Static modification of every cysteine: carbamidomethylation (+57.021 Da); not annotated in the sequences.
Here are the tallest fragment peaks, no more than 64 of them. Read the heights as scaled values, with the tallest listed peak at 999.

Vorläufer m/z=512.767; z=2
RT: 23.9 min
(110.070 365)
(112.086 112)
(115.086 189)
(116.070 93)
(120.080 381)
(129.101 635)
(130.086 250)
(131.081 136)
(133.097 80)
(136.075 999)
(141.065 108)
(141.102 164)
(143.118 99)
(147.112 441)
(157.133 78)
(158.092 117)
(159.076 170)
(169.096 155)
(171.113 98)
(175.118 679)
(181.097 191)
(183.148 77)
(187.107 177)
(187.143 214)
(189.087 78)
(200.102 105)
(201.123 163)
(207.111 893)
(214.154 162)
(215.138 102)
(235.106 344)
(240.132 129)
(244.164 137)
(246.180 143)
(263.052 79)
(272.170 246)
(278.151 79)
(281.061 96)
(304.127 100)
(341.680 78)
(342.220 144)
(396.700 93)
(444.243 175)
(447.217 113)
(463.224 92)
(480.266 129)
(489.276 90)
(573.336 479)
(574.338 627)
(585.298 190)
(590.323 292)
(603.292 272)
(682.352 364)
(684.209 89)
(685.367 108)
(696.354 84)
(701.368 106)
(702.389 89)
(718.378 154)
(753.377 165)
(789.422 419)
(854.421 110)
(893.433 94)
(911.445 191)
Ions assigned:
147.112 y1 +K
246.180 y2 +V
696.354 y6
753.377 y7 +G
854.421 y8 +T
911.445 y9 +G
171.113 b2 +LG
129.101 y1-H2O
130.086 y1-NH3
893.433 y9-H2O
447.217 y9-H2O++
143.118 a2
244.164 a3
136.075 Imm-Y
Peptide: LGTGSAYEVK
Estimated probability: 99%
Molecular formula: C45H73N11O16
Monoisotopic mass: 1023.5237 Da
Bond coverage: 6 of 9
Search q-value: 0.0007
Neutral mass: 1023.519 Da

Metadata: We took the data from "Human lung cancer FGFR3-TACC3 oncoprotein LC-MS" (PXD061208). This sample is of Homo sapiens origin. The study looks for interaction partners that may mediate oncogenesis driven by the FGFR3-TACC3 fusion in lung cancer. FLAG immunoprecipitates from A549 cells expressing FGFR3 or one of two FGFR3-TACC3 fusion variants (FTS, FTL) were analysed by label-free quantitative proteomics. Recorded for this sample: strain: A549; material: cell lysate immunoprecipitate; genotype: FGFR3 overexpression; extract: anti-FLAG immunoprecipitation. Enzyme used for proteolysis: trypsin. The mass spectrometer used was Orbitrap Exploris 480, with HCD as the fragmentation method.